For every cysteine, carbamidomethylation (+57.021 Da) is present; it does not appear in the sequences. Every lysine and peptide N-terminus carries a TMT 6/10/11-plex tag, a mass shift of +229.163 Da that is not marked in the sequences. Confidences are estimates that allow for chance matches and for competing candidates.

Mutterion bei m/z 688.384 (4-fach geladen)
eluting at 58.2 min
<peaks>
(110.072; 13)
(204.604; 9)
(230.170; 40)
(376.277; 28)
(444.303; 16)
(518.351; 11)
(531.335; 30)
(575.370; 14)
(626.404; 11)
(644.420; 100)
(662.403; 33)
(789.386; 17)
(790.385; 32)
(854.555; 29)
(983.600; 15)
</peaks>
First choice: TISLPLEVSSQTSSSATVASGAAK
Confidence: probable, 90%
Could also be: none
Elemental formula: C112[13C]8H206N28[15N]2O42 | Theoretical neutral mass: 2749.5115 Da | Intensity explained: 82% | Bond coverage: 9 of 23 | Protein: Cochlin isoform X1 (coch, A0AC58HMA5) | Protein positions: 125-148 | Protein's organism: Danio rerio
Peak assignments:
y1: 376.277
y3: 518.351
y4: 575.370
y5: 662.403
b2: 444.303
b3: 531.335
b4: 644.420
b6: 854.555
b7: 983.600
b4-H2O: 626.404
cleaved tag: 230.170

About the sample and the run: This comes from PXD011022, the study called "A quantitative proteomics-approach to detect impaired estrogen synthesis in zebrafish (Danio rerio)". The biological material was derived from Danio rerio. Sample details: material: testis; time: 21 days exposure. The protease here was trypsin. Acquired on Q Exactive.